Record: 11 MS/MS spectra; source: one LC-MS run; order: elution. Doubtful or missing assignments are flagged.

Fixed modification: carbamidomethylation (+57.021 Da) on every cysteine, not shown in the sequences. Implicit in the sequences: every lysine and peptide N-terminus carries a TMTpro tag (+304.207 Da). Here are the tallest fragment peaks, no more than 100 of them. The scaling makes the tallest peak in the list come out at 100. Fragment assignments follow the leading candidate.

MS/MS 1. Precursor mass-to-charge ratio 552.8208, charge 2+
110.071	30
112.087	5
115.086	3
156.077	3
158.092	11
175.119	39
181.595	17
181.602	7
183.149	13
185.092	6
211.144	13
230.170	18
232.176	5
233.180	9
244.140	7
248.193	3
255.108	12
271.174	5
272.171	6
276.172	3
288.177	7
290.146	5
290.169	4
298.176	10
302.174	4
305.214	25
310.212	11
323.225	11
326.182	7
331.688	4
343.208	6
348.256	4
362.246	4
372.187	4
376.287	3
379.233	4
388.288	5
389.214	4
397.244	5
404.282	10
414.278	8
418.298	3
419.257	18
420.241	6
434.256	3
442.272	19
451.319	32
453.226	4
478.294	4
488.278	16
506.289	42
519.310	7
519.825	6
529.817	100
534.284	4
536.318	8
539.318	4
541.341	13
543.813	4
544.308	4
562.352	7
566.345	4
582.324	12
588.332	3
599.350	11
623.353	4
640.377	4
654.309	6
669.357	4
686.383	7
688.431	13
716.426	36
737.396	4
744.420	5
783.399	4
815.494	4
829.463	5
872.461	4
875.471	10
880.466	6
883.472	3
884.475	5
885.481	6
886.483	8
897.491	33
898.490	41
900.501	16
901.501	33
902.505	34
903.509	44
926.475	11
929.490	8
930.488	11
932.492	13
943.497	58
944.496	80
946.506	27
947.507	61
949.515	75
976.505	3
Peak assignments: 175.119: y1, 290.146: y2, 389.214: y3, 599.350: y5, 686.383: y6, 419.257: b1, 506.289: b2, 716.426: b4, 815.494: b5, 158.092: y1-NH3, 372.187: y3-NH3, 582.324: y5-NH3, 669.357: y6-NH3, 488.278: b2-H2O, 478.294: a2, 688.431: a4, 543.813: prec-H2O^2, 544.308: prec-NH3^2, 112.087: immonium R-NH3, 305.214: cleaved tag
Call: NSPLVS[Formyl]R (0.90)
Mods: formylation on S6 | Molecular formula: C41[13C]7H82N12[15N]2O15 | Taxon: Mus musculus

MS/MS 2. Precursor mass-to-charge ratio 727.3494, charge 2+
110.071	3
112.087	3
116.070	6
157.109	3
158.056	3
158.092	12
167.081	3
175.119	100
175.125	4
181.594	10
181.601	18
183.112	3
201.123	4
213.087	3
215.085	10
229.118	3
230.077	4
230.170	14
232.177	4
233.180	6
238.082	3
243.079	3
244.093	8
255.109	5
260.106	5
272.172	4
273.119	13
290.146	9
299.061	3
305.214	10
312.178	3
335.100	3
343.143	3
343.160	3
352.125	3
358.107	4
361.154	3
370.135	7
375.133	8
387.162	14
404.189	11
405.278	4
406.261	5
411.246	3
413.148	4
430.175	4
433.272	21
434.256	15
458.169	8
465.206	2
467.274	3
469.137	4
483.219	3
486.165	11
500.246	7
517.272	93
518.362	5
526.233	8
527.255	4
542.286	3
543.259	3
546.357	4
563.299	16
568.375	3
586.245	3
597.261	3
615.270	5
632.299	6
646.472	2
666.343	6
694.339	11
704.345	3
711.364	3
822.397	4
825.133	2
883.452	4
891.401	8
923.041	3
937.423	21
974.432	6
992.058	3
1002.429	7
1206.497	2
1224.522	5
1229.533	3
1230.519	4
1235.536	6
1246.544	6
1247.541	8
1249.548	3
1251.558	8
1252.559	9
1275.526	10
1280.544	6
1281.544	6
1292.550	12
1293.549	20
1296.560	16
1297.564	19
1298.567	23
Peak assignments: 175.119: y1, 290.146: y2, 404.189: y3, 517.272: y4, 632.299: y5, 891.401: y7, 434.256: b1, 563.299: b2, 694.339: b3, 822.397: b4, 937.423: b5, 157.109: y1-H2O, 158.092: y1-NH3, 273.119: y2-NH3, 387.162: y3-NH3, 500.246: y4-NH3, 615.270: y5-NH3, 1002.429: y8-H2O, 406.261: a1, 666.343: a3, 201.123: internal DL-CO, 229.118: internal DL, 230.077: internal ND, 244.093: internal QD, 260.106: internal MQ, 343.160: internal DLN, 375.133: internal MQD, 112.087: immonium R-NH3, 305.214: cleaved tag
Call: ET[Formyl]MQDLNDR (0.90)
Mods: formylation on T2 | Molecular formula: C52[13C]7H97N15[15N]2O23S | Taxon: Mus musculus

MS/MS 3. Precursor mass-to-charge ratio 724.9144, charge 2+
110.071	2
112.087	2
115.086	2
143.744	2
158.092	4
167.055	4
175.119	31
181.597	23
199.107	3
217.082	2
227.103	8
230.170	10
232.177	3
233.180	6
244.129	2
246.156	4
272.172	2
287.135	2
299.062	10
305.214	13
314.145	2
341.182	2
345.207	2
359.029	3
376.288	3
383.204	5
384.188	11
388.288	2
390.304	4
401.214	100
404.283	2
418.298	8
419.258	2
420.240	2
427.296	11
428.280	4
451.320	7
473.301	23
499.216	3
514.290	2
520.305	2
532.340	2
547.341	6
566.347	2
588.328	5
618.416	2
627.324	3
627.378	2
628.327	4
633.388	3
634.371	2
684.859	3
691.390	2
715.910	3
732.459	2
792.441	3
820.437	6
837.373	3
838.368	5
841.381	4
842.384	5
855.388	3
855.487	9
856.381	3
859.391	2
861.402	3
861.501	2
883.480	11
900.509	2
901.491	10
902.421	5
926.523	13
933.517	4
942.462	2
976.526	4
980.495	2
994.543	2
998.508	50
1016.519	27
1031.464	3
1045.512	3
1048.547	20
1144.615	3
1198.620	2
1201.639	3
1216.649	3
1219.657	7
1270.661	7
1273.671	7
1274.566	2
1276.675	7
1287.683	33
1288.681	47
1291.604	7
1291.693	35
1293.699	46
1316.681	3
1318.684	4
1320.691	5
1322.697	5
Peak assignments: 451.320: y1, 588.328: y2, 520.305: b3, 633.388: b4, 732.459: b5, 861.501: b6, 998.508: b7, 980.495: b7-H2O, 715.910: prec-H2O^2, 305.214: cleaved tag
Call: GASIVEDK and a sodium ion in place of a proton (+21.982 Da), position not fixed by the fragments (0.40)

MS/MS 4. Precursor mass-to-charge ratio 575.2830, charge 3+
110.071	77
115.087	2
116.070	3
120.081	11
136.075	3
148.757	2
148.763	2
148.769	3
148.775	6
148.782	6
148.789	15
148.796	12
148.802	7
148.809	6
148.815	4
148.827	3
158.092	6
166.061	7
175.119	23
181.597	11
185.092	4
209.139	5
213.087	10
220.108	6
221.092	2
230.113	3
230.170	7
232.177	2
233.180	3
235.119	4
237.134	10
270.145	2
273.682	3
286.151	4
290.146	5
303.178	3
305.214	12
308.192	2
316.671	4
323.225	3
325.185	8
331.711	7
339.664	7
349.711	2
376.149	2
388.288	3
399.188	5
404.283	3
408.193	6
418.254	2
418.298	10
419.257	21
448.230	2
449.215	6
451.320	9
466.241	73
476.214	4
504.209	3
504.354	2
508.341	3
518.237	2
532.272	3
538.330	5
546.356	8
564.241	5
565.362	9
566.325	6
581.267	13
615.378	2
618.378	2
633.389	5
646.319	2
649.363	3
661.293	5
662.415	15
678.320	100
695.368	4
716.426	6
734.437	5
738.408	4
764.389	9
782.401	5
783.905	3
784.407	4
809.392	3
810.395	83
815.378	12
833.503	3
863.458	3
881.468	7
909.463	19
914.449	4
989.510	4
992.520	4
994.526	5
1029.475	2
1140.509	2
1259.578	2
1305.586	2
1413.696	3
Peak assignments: 175.119: y1, 303.178: y3, 466.241: y4, 581.267: y5, 678.320: y6, 339.664: y6^2, 815.378: y7, 408.193: y7^2, 914.449: y8, 1029.475: y9, 1305.586: y11, 419.257: b1, 566.325: b2, 695.368: b3, 810.395: b4, 909.463: b5, 158.092: y1-NH3, 286.151: y3-NH3, 448.230: y4-H2O, 449.215: y4-NH3, 564.241: y5-NH3, 661.293: y6-NH3, 399.188: y7-H2O^2, 1140.509: y10-H2O, 538.330: a2, 782.401: a4, 881.468: a5, 185.092: internal PD-CO, 209.139: internal VH-CO, 213.087: internal PD, 221.092: internal YG, 235.119: internal HP, 237.134: internal VH, 376.149: internal PDY, 504.209: internal PDYGA, 110.071: immonium H, 120.081: immonium F, 136.075: immonium Y, 305.214: cleaved tag
Call: NFT[Formyl]DVHPDYGAR (0.90)
Mods: formylation on T3 | Molecular formula: C70[13C]7H111N19[15N]2O24 | Taxon: Mus musculus

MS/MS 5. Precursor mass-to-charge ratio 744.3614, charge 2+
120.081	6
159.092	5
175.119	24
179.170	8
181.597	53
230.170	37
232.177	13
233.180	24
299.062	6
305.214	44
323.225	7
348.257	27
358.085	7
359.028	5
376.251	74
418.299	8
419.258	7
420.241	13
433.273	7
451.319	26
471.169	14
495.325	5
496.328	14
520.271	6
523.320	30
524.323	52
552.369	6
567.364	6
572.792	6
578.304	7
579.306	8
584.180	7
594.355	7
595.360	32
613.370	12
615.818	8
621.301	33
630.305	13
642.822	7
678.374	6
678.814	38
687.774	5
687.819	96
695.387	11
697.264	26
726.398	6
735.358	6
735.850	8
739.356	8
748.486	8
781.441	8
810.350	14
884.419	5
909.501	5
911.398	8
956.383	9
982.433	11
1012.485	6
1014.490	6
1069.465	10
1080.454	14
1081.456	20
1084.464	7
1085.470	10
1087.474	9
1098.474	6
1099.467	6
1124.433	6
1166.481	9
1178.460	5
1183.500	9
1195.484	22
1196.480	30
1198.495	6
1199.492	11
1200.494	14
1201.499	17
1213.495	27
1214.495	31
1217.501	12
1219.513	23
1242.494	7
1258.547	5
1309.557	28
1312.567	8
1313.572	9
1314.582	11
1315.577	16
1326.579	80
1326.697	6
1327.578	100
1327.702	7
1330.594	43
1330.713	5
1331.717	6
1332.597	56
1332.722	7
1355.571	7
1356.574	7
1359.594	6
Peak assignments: 471.169: y4, 697.264: y6, 810.350: y7, 911.398: y8, 982.433: y9, 1069.465: y10, 419.258: b1, 678.374: b4, 735.358: prec-H2O^2, 735.850: prec-NH3^2, 305.214: cleaved tag
Call: NSATIPESDDL with a sodium ion in place of a proton (+21.982 Da); the site is not settled (0.40)

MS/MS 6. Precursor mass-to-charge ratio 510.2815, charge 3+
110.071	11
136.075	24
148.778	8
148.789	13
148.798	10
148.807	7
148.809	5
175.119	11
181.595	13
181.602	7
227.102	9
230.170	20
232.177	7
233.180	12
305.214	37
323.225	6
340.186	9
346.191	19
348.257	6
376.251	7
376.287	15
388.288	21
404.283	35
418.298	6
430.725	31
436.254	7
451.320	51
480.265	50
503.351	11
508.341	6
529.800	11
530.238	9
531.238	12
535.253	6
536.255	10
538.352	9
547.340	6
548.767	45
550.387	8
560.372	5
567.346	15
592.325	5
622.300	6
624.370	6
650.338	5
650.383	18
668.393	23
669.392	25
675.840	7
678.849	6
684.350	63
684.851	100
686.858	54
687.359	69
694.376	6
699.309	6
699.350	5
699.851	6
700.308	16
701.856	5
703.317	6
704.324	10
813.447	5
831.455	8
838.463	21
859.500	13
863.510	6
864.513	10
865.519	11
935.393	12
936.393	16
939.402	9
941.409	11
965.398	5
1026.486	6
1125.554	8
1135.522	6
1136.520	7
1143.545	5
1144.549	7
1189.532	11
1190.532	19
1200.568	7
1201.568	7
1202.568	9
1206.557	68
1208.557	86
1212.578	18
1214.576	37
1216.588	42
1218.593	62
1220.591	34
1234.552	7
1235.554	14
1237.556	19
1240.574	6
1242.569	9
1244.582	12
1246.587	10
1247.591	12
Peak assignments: 451.320: y1, 538.352: y2, 669.392: y3, 1026.486: y6, 1125.554: y7, 404.283: b1, 503.351: b2, 560.372: b3, 376.287: a1, 136.075: immonium Y, 305.214: cleaved tag
Call: VVGYDMSK + a sodium ion in place of a proton (+21.982 Da) (site open) (0.40)

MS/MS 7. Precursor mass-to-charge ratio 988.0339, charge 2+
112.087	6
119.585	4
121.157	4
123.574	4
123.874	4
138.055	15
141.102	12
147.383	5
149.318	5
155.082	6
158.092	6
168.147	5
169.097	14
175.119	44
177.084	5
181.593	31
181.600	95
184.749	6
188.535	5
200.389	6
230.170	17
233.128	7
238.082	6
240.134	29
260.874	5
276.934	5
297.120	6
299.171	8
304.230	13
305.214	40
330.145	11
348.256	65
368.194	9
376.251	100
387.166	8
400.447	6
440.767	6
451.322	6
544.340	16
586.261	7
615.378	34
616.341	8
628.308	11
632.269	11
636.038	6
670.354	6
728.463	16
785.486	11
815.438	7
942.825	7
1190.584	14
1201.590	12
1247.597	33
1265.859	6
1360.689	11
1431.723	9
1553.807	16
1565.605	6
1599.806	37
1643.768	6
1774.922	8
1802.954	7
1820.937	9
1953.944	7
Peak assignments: 175.119: y1, 616.341: y5, 815.438: y7, 1190.584: y10, 1247.597: y11, 1360.689: y12, 1431.723: y13, 1599.806: y15, 376.251: b1, 544.340: b3, 615.378: b4, 728.463: b5, 785.486: b6, 158.092: y1-NH3, 670.354: y6-NH3, 348.256: a1, 141.102: internal PA-CO, 155.082: internal GP, 169.097: internal PA, 240.134: internal PAA, 299.171: internal QAV, 112.087: immonium R-NH3, 305.214: cleaved tag
Call: APAAIGPYS[Formyl]QAVQVDR (0.85)
Mods: formylation on S9 | Molecular formula: C81[13C]7H140N22[15N]2O27 | Taxon: Mus musculus

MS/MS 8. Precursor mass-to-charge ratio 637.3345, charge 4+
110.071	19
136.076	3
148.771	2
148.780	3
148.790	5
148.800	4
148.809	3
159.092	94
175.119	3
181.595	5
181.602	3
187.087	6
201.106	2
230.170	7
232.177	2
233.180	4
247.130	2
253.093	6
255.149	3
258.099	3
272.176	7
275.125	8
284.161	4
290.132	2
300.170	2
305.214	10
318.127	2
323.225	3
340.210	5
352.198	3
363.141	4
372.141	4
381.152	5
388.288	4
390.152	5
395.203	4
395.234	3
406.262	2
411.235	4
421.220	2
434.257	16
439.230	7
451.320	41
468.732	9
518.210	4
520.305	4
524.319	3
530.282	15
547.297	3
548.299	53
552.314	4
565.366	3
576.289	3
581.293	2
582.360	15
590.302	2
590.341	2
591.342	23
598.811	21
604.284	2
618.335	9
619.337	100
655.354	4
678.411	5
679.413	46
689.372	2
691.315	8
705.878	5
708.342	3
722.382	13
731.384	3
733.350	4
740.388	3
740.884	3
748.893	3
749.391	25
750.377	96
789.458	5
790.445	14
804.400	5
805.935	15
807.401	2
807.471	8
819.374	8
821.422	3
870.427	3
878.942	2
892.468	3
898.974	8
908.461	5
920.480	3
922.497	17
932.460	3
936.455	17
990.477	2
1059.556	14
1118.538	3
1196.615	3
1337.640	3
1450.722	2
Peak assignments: 451.320: y1, 582.360: y2, 679.413: y3, 340.210: y3^2, 807.471: y4, 922.497: y5, 1059.556: y6, 530.282: y6^2, 1196.615: y7, 598.811: y7^2, 655.354: y8^2, 705.878: y9^2, 749.391: y10^2, 805.935: y11^2, 898.974: y12^2, 434.257: b1, 548.299: b2, 619.337: b3, 750.377: b4, 936.455: b5, 870.427: b12^2, 789.458: y4-H2O, 790.445: y4-NH3, 590.302: y7-NH3^2, 740.388: y10-H2O^2, 740.884: y10-NH3^2, 733.350: b4-NH3, 804.400: b11-NH3^2, 406.262: a1, 520.305: a2, 591.342: a3, 722.382: a4, 908.461: a5, 247.130: internal HH-CO, 253.093: internal HD, 272.176: internal WL-CO, 275.125: internal HH, 290.132: internal MW-CO, 300.170: internal WL, 318.127: internal MW, 352.198: internal TIH, 381.152: internal HDQ, 390.152: internal HHD, 439.230: internal STIH, 518.210: internal HHDQ, 110.071: immonium H, 159.092: immonium W, 305.214: cleaved tag
Call: ENAMWLSTIHHDQPMK (0.99)
Mods: only the fixed ones | Molecular formula: C100[13C]14H178N26[15N]4O31S2 | Taxon: Mus musculus

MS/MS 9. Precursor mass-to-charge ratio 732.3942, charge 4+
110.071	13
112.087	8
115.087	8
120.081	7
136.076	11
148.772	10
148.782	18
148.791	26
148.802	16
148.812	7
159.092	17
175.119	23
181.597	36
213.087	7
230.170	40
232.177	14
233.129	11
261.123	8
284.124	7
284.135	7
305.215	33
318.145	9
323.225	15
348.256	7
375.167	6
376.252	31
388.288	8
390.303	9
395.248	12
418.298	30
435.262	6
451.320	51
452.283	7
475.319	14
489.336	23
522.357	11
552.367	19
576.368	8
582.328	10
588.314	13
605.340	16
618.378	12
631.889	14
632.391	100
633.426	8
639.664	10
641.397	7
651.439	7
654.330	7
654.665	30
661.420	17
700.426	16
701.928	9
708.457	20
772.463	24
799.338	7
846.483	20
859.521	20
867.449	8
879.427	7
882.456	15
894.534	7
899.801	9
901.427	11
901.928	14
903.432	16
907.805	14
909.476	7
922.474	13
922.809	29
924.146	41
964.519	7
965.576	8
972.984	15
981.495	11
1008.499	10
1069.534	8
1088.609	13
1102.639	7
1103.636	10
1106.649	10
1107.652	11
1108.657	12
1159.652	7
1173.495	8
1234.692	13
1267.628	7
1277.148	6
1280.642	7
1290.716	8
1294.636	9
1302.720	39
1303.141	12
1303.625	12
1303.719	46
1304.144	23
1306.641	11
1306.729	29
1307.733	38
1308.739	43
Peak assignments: 451.320: y1, 552.367: y2, 651.439: y3, 708.457: y4, 894.534: y5, 965.576: y6, 882.456: y13^2, 1069.534: y16^2, 418.298: b1, 489.336: b2, 576.368: b3, 395.248: b5^2, 582.328: b8^2, 981.495: b15^2, 654.665: b15^3, 633.426: y3-H2O, 1159.652: y8-H2O, 772.463: b5-NH3, 435.262: b6-NH3^2, 972.984: b15-NH3^2, 1008.499: b16-NH3^2, 390.303: a1, 284.124: internal PDA, 375.167: internal PYN, 112.087: immonium R-NH3, 136.076: immonium Y, 159.092: immonium W, 305.215: cleaved tag
Call: IASGRPYNPS[Formyl]MSRPDAWGVTK (0.45) or IASGRPYNPSMS[Formyl]RPDAWGVTK (0.40)
Taxon: Mus musculus

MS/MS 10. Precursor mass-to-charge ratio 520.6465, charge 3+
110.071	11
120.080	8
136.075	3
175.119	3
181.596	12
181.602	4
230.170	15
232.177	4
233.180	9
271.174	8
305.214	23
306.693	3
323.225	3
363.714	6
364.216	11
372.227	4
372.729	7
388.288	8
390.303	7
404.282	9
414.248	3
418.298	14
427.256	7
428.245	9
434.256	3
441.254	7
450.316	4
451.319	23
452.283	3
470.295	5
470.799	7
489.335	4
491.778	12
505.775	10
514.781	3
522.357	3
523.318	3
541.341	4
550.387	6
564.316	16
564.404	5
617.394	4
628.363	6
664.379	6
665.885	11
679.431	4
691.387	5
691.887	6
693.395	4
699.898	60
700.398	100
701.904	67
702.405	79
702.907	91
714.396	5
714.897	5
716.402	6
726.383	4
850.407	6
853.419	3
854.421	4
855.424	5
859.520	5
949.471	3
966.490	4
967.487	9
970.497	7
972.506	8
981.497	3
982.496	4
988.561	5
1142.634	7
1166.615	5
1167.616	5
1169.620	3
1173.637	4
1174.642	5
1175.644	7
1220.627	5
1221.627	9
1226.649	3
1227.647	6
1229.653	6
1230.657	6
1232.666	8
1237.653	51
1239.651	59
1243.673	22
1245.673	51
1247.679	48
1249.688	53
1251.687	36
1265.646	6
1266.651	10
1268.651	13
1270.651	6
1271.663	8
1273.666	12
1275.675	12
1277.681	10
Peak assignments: 451.319: y1, 550.387: y2, 679.431: y3, 1142.634: y7, 418.298: b1, 489.335: b2, 617.394: b3, 390.303: a1, 305.214: cleaved tag
Call: IAQLEEVK with a sodium ion in place of a proton (+21.982 Da); the site is not settled (0.40)

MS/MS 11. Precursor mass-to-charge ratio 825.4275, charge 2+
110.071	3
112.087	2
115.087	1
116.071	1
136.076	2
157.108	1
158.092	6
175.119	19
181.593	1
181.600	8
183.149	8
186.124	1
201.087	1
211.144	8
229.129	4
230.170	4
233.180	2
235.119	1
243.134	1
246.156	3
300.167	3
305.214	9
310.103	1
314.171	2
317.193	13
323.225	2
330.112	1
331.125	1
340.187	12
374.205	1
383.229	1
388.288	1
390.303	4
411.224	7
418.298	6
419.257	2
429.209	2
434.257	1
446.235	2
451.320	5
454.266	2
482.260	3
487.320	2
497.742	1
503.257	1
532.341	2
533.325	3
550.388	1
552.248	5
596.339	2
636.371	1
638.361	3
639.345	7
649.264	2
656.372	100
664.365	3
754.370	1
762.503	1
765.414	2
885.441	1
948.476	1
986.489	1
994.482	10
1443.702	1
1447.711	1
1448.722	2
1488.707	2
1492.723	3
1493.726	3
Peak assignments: 175.119: y1, 246.156: y2, 317.193: y3, 446.235: y4, 656.372: y6, 885.441: y8, 986.489: y9, 418.298: b1, 533.325: b2, 664.365: b3, 765.414: b4, 994.482: b6, 157.108: y1-H2O, 158.092: y1-NH3, 229.129: y2-NH3, 300.167: y3-NH3, 429.209: y4-NH3, 638.361: y6-H2O, 639.345: y6-NH3, 754.370: y7-NH3, 390.303: a1, 636.371: a3, 183.149: internal PL-CO, 201.087: internal EA, 211.144: internal PL, 243.134: internal LE, 314.171: internal LEA, 331.125: internal TND, 340.187: internal PLE, 411.224: internal PLEA, 482.260: internal PLEAA, 112.087: immonium R-NH3, 305.214: cleaved tag
Call: LS[Formyl]MTNDPLEAAR (0.85)
Mods: formylation on S2 | Molecular formula: C63[13C]7H117N17[15N]2O24S | Taxon: Mus musculus

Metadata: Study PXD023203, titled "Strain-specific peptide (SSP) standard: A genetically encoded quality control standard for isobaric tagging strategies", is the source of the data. Sample from Mus musculus. Mouse liver proteins digested with trypsin, peptides labelled with TMTpro 16-plex, pooled 1:1 across channels, C18 SPE; Orbitrap Eclipse LC-MS with hrMS2, SPS-MS3 or RTS-MS3 acquisition, with or without FAIMS. Digestion enzyme: trypsin. Acquisition details: instrument Orbitrap Eclipse, fragmentation HCD.